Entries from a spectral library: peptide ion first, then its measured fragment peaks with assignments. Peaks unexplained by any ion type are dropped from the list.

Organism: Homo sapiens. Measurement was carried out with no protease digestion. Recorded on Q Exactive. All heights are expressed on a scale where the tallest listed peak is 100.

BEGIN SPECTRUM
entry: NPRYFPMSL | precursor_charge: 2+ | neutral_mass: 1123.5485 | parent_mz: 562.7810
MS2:
132.1016 = 31 y1
136.0753 = 4 immonium Y
201.1231 = 4 y2-H2O
219.1335 = 37 y2
316.1316 = 6 int PMS
429.2147 = 4 y4-H2O
447.2254 = 9 y4
531.2680 = 10 b4
650.3401 = 42 a5
661.3080 = 10 b5-NH3
678.3353 = 100 b5
747.3948 = 8 a6
758.3625 = 4 b6-NH3
775.3860 = 27 b6
878.4331 = 58 a7
906.4275 = 60 b7
965.4596 = 15 a8
975.4550 = 10 b8-H2O
993.4603 = 14 b8
END SPECTRUM
ID confidence: very strong, 99%

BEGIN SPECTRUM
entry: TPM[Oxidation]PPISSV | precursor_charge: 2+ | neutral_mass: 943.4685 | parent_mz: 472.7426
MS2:
187.1077 = 18 y2-H2O
199.1086 = 7 b2
205.1181 = 100 y2
274.1391 = 8 y3-H2O
292.1500 = 14 y3
308.1965 = 37 int PPI
346.1435 = 10 b3
395.2295 = 35 int PPIS
443.1945 = 28 b4
455.2303 = 22 int M[Oxidation]PPI
482.2593 = 12 int PPISS
540.2474 = 50 b5
552.2843 = 14 int PM[Oxidation]PPI
589.3340 = 21 b6-CH4SO
625.3391 = 96 a6
635.3187 = 9 b6-H2O
653.3297 = 77 b6
676.3647 = 11 b7-CH4SO
722.3553 = 98 b7-H2O
740.3619 = 31 b7
763.3964 = 11 b8-CH4SO
809.3831 = 32 b8-H2O
827.3931 = 22 b8
END SPECTRUM
ID confidence: very strong, 98%

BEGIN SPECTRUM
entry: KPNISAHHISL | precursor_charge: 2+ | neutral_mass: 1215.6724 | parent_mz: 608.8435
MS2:
132.1017 = 1 y1
201.1229 = 2 y2-H2O
212.1028 = 1 int PN
219.1333 = 3 y2
223.1548 = 2 int HI-CO
226.1544 = 3 b2
251.1494 = 3 int HI
325.1885 = 2 int PNI
434.2311 = 2 b8-H2O++
434.7278 = 4 b8-NH3++
453.2841 = 1 b4
469.2781 = 5 y4
491.2678 = 2 b9-NH3++
599.8345 = 6 parent-H2O++
611.3490 = 2 b6
620.3159 = 1 int PNISAH
659.3589 = 2 y6-H2O
730.3947 = 3 b7-H2O
731.3846 = 5 b7-NH3
748.4097 = 38 b7
764.4103 = 4 y7
857.4697 = 22 a8
877.4882 = 2 y8
885.4661 = 69 b8
970.5568 = 19 a9
991.5336 = 4 y9
998.5546 = 24 b9
1067.5699 = 9 b10-H2O
1085.5845 = 15 b10
1088.5796 = 21 y10
1216.6790 = 100 parent
END SPECTRUM
ID confidence: very strong, 99%

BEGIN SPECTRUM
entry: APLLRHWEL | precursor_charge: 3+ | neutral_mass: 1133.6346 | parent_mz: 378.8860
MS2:
132.1018 = 22 y1
141.1017 = 11 a2
159.0915 = 51 immonium W
169.0972 = 6 b2
243.1333 = 17 y2-H2O
480.3290 = 13 int PLLR
520.3357 = 15 int LLRH
523.2980 = 6 y8-H2O++
617.3874 = 77 int PLLRH
688.4230 = 9 b6
722.3702 = 17 y5-H2O
740.3804 = 21 y5
835.4598 = 48 y6-H2O
853.4667 = 63 y6
966.5503 = 63 y7
1003.5402 = 42 b8
1063.6062 = 100 y8
END SPECTRUM
ID confidence: very strong, 99%

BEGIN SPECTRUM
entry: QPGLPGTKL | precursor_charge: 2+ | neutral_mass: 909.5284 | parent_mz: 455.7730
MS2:
132.1019 = 2 y1
155.0817 = 2 int PG
208.1080 = 7 b2-H2O
209.0922 = 10 b2-NH3
212.1391 = 4 int TK-H2O
230.1498 = 6 int TK
238.1184 = 4 int PGT-H2O
243.1698 = 1 y2-NH3
256.1293 = 7 int PGT
260.1968 = 9 y2
287.1714 = 1 int GTK
343.2348 = 1 y3-H2O
361.2441 = 3 y3
378.2137 = 8 b4-H2O
379.1983 = 3 b4-NH3
384.2242 = 15 int PGTK
418.2656 = 6 y4
497.3086 = 8 y5-H2O
515.3188 = 100 y5
532.2882 = 8 b6-H2O
633.3358 = 26 b7-H2O
685.4241 = 10 y7
761.4307 = 5 b8-H2O
779.4469 = 19 b8
782.4745 = 5 y8
END SPECTRUM
ID confidence: very strong, 99%